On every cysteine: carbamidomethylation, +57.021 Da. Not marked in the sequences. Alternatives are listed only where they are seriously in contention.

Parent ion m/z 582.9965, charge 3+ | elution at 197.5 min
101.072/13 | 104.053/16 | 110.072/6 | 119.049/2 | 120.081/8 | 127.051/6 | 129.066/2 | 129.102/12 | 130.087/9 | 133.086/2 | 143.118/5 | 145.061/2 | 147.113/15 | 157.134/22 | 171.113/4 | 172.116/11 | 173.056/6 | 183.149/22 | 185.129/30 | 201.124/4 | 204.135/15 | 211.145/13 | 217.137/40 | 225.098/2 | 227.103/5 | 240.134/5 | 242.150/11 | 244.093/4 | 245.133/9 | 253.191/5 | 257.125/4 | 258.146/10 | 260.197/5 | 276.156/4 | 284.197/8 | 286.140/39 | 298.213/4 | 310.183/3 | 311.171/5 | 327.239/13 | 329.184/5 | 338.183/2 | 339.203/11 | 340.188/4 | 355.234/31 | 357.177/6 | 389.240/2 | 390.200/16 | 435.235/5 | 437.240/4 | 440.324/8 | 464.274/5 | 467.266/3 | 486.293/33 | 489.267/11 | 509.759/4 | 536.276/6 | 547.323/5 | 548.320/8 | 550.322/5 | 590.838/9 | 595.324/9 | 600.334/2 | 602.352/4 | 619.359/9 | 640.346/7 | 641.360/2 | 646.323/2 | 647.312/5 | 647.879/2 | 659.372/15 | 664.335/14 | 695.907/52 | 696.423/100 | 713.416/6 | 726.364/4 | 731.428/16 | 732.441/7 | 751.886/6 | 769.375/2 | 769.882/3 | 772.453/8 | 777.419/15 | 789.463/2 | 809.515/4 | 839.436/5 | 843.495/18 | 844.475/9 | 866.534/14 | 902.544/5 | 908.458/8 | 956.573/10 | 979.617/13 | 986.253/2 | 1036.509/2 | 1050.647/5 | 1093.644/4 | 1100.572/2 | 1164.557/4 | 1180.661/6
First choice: GDLAPLSHLALGLVGEGK - 0.99
Mods: none | Precursor mass error: +0.0 ppm | Share of listed intensity explained: 39% | Bonds covered: 14 of 17 | Source protein: Histidine ammonia-lyase (HAL, P42357) | Order taken from the database: G1-D2, P5-L6, G15-E16
Peak assignments: 110.072 (imm. H), 129.102 (y1-H2O), 130.087 (y1-NH3), 145.061 (a2), 147.113 (y1), 173.056 (b2), 204.135 (y2), 242.150 (internal ALG), 244.093 (internal GEG), 258.146 (a3), 284.197 (internal LGL), 286.140 (b3), 298.213 (internal LAL), 329.184 (a4), 338.183 (internal LSH), 355.234 (internal LALG), 357.177 (b4), 390.200 (y4), 435.235 (internal PLSH), 489.267 (y5), 547.323 (y11²⁺), 548.320 (internal PLSHL), 590.838 (y12²⁺), 602.352 (y6), 619.359 (internal PLSHLA), 641.360 (y7-H2O), 659.372 (y7), 695.907 (y14²⁺), 731.428 (y15²⁺), 772.453 (y8), 843.495 (y9), 956.573 (y10), 1093.644 (y11), 1180.661 (y12)
Apparently also in the isolation window: MLPLQGAQMLQM[Oxidation]LEK, charge 3, m/z 582.97; its peaks: 245.133 (b2), 276.156 (y2), 389.240 (y3), 536.276 (y4), 640.346 (b6), 664.335 (y5), 777.419 (y6), 908.458 (y7)

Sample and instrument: Species sampled: Homo sapiens. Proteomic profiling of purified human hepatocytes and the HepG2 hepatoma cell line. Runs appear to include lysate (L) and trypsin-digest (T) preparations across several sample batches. Recorded for this sample: method: Q Exactive, LC-MS/MS. Dissociation method: HCD.